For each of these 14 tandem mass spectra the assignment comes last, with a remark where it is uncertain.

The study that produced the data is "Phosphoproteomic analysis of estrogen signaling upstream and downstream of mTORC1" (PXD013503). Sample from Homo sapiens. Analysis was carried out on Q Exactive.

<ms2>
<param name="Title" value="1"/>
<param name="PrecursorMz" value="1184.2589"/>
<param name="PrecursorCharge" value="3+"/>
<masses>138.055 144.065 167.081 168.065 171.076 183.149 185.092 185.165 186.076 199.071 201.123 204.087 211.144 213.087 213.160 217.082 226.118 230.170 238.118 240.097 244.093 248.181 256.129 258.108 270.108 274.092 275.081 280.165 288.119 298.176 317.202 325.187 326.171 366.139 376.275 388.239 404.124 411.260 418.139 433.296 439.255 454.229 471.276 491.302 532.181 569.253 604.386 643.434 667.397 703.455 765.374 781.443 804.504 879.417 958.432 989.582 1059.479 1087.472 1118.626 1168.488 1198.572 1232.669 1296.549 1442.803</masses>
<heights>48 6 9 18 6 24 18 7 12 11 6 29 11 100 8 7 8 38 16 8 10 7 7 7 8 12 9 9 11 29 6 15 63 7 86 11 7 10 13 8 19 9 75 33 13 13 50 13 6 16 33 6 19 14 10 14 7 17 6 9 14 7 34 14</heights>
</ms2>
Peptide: (+229.16)-SAT(+79.97)PVNC(+57.02)EQPDILVSSTPINEGQTVLDK(+229.16) (confidence 99%)
Theoretical neutral mass: 3549.7679 Da
Protein: TATA element modulatory factor (TMF1, P82094)
Species: Homo sapiens
Measured neutral mass: 3549.755 Da
Explained peaks:
- whole tag, 230.170
- b(1), 317.202
- int(PIN), 325.187
- int(PDI), 326.171
- y(1), 376.275
- b(2), 388.239
- int(NC(+57.02)E), 404.124
- int(C(+57.02)EQ), 418.139
- int(PDIL), 439.255
- int(QPDI), 454.229
- b(3)-H3PO4, 471.276
- y(2), 491.302
- int(NC(+57.02)EQ), 532.181
- b(3), 569.253
- y(3), 604.386
- b(5)-H3PO4, 667.397
- y(4), 703.455
- b(5), 765.374
- b(6)-H3PO4, 781.443
- y(5), 804.504
- b(6), 879.417
- y(7), 989.582
- y(8), 1118.626
- b(8), 1168.488
- b(9)-H3PO4, 1198.572
- y(9), 1232.669
- b(9), 1296.549
- y(11), 1442.803

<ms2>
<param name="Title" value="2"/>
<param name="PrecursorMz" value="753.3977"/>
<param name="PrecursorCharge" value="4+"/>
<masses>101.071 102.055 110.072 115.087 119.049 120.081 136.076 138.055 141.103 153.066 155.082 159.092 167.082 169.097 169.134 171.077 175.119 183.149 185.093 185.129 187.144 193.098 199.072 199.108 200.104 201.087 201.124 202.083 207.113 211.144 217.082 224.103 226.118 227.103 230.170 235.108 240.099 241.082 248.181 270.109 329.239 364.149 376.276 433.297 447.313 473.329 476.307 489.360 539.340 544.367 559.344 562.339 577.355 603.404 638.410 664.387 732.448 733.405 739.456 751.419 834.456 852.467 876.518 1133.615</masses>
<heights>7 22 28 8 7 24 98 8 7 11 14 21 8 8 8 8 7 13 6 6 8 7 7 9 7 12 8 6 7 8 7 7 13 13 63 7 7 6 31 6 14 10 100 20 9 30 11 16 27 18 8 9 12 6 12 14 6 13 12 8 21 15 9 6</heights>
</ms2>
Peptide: (+229.16)-VFTSSTISGGYAEYALAADHTVYK(+229.16) via the M+1 peak (confidence 99%)
Theoretical neutral mass: 3008.5537 Da
Protein: Quinone oxidoreductase (CRYZ, Q08257)
Species: Homo sapiens
Measured neutral mass: 3009.562 Da (M+1 peak)
Explained peaks:
- immonium E, 102.055
- immonium H, 110.072
- immonium F, 120.081
- immonium Y, 136.076
- int(AL), 185.129
- int(AE), 201.087
- int(IS), 201.124
- int(SGG), 202.083
- int(YA-CO), 207.113
- whole tag, 230.170
- int(YA), 235.108
- b(1), 329.239
- int(YAE), 364.149
- y(1), 376.276
- b(2), 476.307
- y(2), 539.340
- b(3)-H2O, 559.344
- b(3), 577.355
- y(3), 638.410
- b(4), 664.387
- b(5)-H2O, 733.405
- y(4), 739.456
- b(5), 751.419
- b(6)-H2O, 834.456
- b(6), 852.467
- y(5), 876.518
- y(8), 1133.615

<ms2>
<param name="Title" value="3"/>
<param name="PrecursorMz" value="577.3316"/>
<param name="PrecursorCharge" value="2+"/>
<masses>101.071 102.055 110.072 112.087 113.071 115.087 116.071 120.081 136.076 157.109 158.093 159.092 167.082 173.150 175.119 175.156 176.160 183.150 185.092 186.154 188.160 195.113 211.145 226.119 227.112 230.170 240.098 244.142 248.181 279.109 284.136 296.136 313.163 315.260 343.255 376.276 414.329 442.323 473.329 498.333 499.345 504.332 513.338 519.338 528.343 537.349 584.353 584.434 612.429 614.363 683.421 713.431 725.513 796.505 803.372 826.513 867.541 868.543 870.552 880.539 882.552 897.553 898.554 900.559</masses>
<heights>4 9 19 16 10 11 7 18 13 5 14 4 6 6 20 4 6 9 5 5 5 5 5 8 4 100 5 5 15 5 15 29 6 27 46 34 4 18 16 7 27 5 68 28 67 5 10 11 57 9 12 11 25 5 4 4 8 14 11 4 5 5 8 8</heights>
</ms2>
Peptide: (+229.16)-LVTLS(+79.97)RR (confidence 80%); alternatively (+229.16)-LVGIIS(+79.97)SR (confidence 10%); alternatively (+229.16)-LVT(+79.97)LSRR (confidence 10%)
Measured neutral mass: 1152.649 Da
Explained peaks (top candidate):
- immonium R-NH3, 112.087
- y(1)-H2O, 157.109
- y(1)-NH3, 158.093
- y(1), 175.119
- whole tag, 230.170
- a(1), 315.260
- b(1), 343.255
- a(2), 414.329
- b(2), 442.323
- y(4)-H3PO4, 513.338
- precursor-H3PO4++, 528.343
- y(5)-H3PO4, 614.363
- y(6)-H3PO4, 713.431

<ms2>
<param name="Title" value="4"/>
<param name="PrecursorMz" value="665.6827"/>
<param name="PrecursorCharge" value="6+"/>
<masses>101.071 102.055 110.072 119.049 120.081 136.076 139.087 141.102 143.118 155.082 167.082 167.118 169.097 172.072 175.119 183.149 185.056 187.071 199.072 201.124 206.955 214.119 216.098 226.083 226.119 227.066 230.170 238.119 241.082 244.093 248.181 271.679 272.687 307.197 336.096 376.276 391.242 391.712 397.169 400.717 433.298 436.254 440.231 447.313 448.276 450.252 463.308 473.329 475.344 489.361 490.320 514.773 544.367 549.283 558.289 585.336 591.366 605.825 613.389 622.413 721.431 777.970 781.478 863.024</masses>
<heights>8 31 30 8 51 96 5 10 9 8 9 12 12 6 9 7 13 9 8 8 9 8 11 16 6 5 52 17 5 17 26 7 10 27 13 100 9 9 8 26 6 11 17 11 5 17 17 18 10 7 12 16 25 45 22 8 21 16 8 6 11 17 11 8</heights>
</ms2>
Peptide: no confident match
Measured neutral mass: 3988.053 Da

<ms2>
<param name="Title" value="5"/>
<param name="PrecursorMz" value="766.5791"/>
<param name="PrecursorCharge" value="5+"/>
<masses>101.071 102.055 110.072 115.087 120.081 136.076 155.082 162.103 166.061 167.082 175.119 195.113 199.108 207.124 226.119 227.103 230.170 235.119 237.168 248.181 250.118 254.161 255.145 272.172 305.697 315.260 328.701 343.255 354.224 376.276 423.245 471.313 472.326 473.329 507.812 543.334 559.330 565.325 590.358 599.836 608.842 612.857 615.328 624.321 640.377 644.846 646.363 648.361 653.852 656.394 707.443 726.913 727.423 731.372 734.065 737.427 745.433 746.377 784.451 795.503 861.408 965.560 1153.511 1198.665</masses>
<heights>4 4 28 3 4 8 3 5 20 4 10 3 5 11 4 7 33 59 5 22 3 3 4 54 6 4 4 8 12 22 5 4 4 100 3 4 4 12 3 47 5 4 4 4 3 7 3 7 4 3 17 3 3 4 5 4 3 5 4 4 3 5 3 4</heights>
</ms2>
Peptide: unidentified
Measured neutral mass: 3827.859 Da

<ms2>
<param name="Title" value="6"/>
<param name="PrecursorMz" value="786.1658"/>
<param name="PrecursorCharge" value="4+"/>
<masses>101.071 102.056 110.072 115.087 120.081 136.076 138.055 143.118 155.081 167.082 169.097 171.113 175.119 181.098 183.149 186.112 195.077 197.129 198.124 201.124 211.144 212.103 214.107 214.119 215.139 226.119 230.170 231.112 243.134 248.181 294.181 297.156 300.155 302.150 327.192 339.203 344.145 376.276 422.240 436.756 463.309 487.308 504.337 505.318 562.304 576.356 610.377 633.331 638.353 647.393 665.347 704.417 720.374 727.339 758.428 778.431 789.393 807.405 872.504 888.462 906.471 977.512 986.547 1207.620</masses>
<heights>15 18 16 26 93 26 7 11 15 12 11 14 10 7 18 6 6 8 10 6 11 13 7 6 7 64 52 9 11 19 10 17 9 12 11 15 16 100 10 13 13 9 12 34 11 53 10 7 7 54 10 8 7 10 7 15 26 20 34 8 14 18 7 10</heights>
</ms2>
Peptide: (+229.16)-SSGTASSVAFT(+79.97)PLQGLEIVNPQAAEK(+229.16) via the M+1 peak (confidence 98%)
Theoretical neutral mass: 3139.6208 Da
Protein: U4/U6 small nuclear ribonucleoprotein Prp31 (PRPF31, Q8WWY3)
Species: Homo sapiens
Measured neutral mass: 3140.634 Da (M+1 peak)
Explained peaks:
- immonium Q, 101.071
- immonium E, 102.056
- immonium F, 120.081
- int(VA-CO), 143.118
- int(VA), 171.113
- int(PL-CO), 183.149
- int(PQ-CO), 198.124
- int(PL), 211.144
- int(NP), 212.103
- int(VN), 214.119
- int(LE-CO), 215.139
- int(PQ), 226.119
- whole tag, 230.170
- int(LE), 243.134
- int(PQA), 297.156
- int(GLE), 300.155
- int(PLQ), 339.203
- y(1), 376.276
- y(6)++, 436.756
- y(2)-H2O, 487.308
- y(2), 505.318
- b(4), 562.304
- y(3), 576.356
- int(PLQGLE), 638.353
- y(4), 647.393
- b(6), 720.374
- y(5)-NH3, 758.428
- b(7)-H2O, 789.393
- b(7), 807.405
- y(6), 872.504
- b(8)-H2O, 888.462
- b(8), 906.471
- b(9), 977.512
- y(7), 986.547
- b(11)-H3PO4, 1207.620

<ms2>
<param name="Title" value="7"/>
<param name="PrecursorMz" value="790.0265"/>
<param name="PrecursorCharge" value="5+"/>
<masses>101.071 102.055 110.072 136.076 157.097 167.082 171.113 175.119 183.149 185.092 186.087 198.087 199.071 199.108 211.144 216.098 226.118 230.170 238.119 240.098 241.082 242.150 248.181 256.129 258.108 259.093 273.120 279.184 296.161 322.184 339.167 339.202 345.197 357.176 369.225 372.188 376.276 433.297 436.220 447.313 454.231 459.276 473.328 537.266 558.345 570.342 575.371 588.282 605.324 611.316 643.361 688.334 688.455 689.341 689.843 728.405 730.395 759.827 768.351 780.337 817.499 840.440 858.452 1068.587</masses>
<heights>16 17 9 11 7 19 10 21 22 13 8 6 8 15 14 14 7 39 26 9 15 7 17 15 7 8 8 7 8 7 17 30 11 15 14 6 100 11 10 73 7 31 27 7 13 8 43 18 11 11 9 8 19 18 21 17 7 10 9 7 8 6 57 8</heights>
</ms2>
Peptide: unknown
Measured neutral mass: 3945.096 Da

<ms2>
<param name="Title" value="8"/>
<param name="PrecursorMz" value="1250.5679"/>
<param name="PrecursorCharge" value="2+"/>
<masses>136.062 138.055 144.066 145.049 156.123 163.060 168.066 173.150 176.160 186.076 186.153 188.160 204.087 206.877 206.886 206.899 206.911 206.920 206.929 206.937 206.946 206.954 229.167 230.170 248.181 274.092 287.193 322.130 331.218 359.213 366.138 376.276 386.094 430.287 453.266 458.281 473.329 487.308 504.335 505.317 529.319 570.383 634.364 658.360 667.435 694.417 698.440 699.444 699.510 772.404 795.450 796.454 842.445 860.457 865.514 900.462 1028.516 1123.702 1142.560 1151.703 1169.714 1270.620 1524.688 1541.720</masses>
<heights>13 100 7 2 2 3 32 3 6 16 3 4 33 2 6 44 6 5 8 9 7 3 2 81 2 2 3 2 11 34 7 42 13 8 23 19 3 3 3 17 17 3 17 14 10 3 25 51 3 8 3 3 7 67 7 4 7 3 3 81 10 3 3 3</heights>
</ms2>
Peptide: no confident match
Measured neutral mass: 2499.121 Da

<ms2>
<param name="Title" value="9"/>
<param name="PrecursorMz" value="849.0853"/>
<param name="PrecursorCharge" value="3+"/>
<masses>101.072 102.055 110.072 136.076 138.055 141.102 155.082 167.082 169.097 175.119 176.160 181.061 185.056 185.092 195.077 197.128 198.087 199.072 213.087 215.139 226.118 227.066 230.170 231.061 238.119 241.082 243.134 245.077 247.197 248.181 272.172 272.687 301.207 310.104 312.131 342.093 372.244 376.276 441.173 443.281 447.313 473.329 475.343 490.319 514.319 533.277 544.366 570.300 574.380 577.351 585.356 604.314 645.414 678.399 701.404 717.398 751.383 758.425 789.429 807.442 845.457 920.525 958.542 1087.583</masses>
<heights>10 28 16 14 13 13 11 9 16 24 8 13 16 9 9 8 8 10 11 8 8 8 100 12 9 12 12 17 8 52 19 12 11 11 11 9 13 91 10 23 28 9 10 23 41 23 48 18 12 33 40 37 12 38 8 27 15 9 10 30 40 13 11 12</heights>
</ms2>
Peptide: (+229.16)-TSDALQLENS(+79.97)QEIETSNK(+229.16) (confidence 99%)
Theoretical neutral mass: 2544.2362 Da
Protein: Little elongation complex subunit 2 (ICE2, Q659A1)
Species: Homo sapiens
Measured neutral mass: 2544.234 Da
Explained peaks:
- immonium Q, 101.072
- immonium E, 102.055
- whole tag, 230.170
- y(1), 376.276
- y(2), 490.319
- b(3), 533.277
- y(3), 577.351
- b(4), 604.314
- y(4), 678.399
- b(5), 717.398
- y(5)-H2O, 789.429
- y(5), 807.442
- b(6), 845.457
- y(6), 920.525
- b(7), 958.542
- b(8), 1087.583

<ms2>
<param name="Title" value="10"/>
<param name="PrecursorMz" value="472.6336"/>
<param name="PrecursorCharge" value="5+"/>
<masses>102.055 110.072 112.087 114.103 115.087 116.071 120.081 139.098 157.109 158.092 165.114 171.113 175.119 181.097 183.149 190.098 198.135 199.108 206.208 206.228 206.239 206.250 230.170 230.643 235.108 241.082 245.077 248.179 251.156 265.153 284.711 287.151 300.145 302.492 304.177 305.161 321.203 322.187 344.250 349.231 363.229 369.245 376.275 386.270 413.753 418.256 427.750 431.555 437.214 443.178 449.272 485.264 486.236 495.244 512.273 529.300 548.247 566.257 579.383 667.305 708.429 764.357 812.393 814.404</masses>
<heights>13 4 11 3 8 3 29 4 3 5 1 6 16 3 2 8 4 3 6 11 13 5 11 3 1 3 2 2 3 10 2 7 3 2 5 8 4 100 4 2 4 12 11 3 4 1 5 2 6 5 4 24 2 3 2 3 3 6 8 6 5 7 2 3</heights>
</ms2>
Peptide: (+229.16)-RPLEEDFRRS(+79.97)PTEDFR (confidence 99%)
Theoretical neutral mass: 2358.1321 Da
Protein: RNA-binding protein 12B (RBM12B, Q8IXT5)
Species: Homo sapiens
Measured neutral mass: 2358.132 Da
Explained peaks:
- immonium E, 102.055
- immonium R-NH3, 112.087
- immonium F, 120.081
- y(1)-H2O, 157.109
- y(1)-NH3, 158.092
- int(PT-CO), 171.113
- y(1), 175.119
- int(PT-H2O), 181.097
- int(PT), 199.108
- whole tag, 230.170
- int(ED), 245.077
- y(2)-H2O, 304.177
- y(2)-NH3, 305.161
- y(2), 322.187
- b(4)++, 363.229
- b(1), 386.270
- b(5)++, 427.750
- y(3), 437.214
- int(PTED), 443.178
- b(6)++, 485.264
- y(8)-H3PO4++, 495.244
- y(4)-H2O, 548.247
- y(4), 566.257
- b(3)-NH3, 579.383
- y(5), 667.305
- b(4)-NH3, 708.429
- y(6), 764.357

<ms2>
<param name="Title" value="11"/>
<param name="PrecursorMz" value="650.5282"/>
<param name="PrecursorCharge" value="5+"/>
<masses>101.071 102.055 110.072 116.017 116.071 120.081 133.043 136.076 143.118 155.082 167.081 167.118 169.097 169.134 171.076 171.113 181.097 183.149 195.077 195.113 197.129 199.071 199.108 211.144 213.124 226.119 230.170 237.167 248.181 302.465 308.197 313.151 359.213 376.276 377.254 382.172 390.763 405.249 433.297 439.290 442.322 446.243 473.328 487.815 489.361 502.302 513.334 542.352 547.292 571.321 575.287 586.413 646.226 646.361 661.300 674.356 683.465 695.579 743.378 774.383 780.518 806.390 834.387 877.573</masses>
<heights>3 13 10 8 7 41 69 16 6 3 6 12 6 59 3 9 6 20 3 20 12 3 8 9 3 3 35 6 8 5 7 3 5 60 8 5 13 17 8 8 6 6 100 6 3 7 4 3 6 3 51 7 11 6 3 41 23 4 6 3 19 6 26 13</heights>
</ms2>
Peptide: (+229.16)-ESEVC(+57.02)PVPTNS(+79.97)PS(+79.97)PPPLPPPPPLPK(+229.16) (confidence 75%); alternatively (+229.16)-ESEVC(+57.02)PVPT(+79.97)NS(+79.97)PSPPPLPPPPPLPK(+229.16) (confidence 15%); alternatively (+229.16)-ESEVC(+57.02)PVPT(+79.97)NSPS(+79.97)PPPLPPPPPLPK(+229.16) (confidence 10%)
The site of the modification is ambiguous.
Protein: Zinc finger and BTB domain-containing protein 21 (ZBTB21, Q9ULJ3)
Species: Homo sapiens
Measured neutral mass: 3247.605 Da
Explained peaks (top candidate):
- immonium E, 102.055
- immonium C(cam), 133.043
- int(PP-CO), 167.118
- int(PV-CO), 169.134
- int(PT-CO), 171.113
- int(PT-H2O), 181.097
- int(PL-CO), 183.149
- int(PP), 195.113
- int(PV), 197.129
- int(PT), 199.108
- int(PL), 211.144
- whole tag, 230.170
- y(2)++, 237.167
- int(PPL), 308.197
- int(PTN), 313.151
- b(1), 359.213
- y(1), 376.276
- y(5)++, 390.763
- int(PPPL), 405.249
- y(6)++, 439.290
- b(2), 446.243
- y(2), 473.328
- y(7)++, 487.815
- int(PPPLP), 502.302
- a(3), 547.292
- b(3), 575.287
- y(3), 586.413
- a(4), 646.361
- b(4), 674.356
- y(4), 683.465
- y(5), 780.518
- a(5), 806.390
- b(5), 834.387
- y(6), 877.573

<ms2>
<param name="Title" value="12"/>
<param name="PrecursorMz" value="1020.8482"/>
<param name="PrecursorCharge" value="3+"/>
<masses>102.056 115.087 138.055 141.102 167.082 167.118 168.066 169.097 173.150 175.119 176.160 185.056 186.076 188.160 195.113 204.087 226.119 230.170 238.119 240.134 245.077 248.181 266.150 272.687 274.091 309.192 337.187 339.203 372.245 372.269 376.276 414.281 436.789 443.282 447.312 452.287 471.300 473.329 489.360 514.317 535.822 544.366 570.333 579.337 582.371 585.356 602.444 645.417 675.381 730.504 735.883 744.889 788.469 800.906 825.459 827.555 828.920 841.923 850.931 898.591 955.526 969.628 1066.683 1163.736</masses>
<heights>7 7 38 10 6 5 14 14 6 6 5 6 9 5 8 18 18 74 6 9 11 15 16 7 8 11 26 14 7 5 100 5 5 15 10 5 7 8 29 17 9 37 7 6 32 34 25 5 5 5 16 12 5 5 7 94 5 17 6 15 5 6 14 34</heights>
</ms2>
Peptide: not identified
Measured neutral mass: 3059.523 Da

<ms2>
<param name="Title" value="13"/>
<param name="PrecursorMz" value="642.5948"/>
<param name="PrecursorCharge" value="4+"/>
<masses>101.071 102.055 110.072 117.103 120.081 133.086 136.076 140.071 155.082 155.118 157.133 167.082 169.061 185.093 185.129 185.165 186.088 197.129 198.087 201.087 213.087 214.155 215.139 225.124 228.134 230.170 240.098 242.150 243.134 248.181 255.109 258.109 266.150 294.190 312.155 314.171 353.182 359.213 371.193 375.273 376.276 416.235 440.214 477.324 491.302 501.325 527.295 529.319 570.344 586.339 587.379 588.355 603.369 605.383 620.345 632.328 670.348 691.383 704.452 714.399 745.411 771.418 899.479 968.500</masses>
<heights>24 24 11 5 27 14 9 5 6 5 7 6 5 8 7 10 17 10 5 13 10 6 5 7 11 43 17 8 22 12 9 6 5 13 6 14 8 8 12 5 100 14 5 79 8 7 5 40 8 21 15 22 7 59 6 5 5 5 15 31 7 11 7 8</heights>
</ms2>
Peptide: (+229.16)-EGLGQGQS(+79.97)LEQLEALVQTK(+229.16) via the M+1 peak (confidence 99%)
Theoretical neutral mass: 2565.3457 Da
Protein: Homer protein homolog 3 (HOMER3, Q9NSC5)
Species: Homo sapiens
Measured neutral mass: 2566.350 Da (M+1 peak)
Explained peaks:
- immonium Q, 101.071
- immonium E, 102.055
- int(AL-CO), 157.133
- int(AL), 185.129
- int(GQ), 186.088
- int(EA), 201.087
- int(QL-CO), 214.155
- int(LE-CO), 215.139
- int(LE-H2O), 225.124
- int(VQ), 228.134
- whole tag, 230.170
- int(EQ-H2O), 240.098
- int(QL), 242.150
- int(LE), 243.134
- int(EQ), 258.109
- y(3)-H2O++, 294.190
- int(LEA), 314.171
- int(LEQ-H2O), 353.182
- b(1), 359.213
- int(LEQ), 371.193
- y(1), 376.276
- b(2), 416.235
- y(2), 477.324
- a(3), 501.325
- b(3), 529.319
- b(4), 586.339
- y(3)-H2O, 587.379
- y(3)-NH3, 588.355
- y(3), 605.383
- y(4), 704.452
- b(5), 714.399
- b(6), 771.418
- b(7), 899.479
- b(8)-H3PO4, 968.500

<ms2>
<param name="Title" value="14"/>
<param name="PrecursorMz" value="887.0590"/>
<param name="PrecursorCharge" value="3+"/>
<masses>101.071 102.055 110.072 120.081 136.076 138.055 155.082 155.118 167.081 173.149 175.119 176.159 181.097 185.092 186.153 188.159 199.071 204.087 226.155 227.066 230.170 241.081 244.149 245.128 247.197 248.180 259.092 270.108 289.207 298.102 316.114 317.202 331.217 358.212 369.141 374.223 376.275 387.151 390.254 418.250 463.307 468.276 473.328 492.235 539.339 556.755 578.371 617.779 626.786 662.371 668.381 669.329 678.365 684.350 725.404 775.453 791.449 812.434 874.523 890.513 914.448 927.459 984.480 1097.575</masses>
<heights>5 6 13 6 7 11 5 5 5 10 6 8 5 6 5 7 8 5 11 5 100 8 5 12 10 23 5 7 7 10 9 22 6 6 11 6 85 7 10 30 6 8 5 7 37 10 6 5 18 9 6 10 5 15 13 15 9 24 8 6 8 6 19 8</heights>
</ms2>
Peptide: no reliable match
Measured neutral mass: 2658.155 Da